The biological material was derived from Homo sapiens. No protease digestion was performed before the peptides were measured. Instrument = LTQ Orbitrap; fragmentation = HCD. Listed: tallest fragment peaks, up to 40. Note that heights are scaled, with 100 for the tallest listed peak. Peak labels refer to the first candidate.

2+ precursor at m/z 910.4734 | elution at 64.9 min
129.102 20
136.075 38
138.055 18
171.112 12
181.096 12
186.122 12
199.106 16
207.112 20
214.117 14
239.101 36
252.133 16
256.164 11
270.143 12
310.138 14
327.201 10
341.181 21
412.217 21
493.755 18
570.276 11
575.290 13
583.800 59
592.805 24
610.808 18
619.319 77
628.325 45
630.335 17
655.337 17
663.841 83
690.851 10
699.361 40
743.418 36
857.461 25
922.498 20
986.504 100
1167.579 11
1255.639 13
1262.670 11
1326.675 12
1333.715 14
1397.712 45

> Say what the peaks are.
239.101 = y2 +YG; 310.138 = y3 +A; 214.117 = b2 +NV; 630.335 = b5 +M[+15.9949]RI; 743.418 = b6 +I; 857.461 = b7 +N; 986.504 = b8 +E; 493.755 = b8++; 592.805 = b10++ +PT; 1255.639 = b11 +A; 628.325 = b11++; 1326.675 = b12 +A; 663.841 = b12++; 1397.712 = b13 +A; 699.361 = b13++; 1167.579 = b10-NH3; 583.800 = b10-H2O++; 619.319 = b11-H2O++; 1262.670 = b12-CH4SO; 1333.715 = b13-CH4SO; 690.851 = b13-NH3++; 186.122 = a2; 171.112 = internal PT-CO; 181.096 = internal PT-H2O; 199.106 = internal PT; 252.133 = internal PTA-H2O; 256.164 = internal AAI; 270.143 = internal PTA; 327.201 = internal AAAI; 341.181 = internal PTAA; 412.217 = internal PTAAA; 136.075 = Imm-Y

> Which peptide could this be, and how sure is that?
1. NVM[+15.9949]RIINEPTAAAIAYG, probability 99%

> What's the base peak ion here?
m/z 986.504 is due to b8, that is, the first 8 residues (NVMRIINE), charge 1+.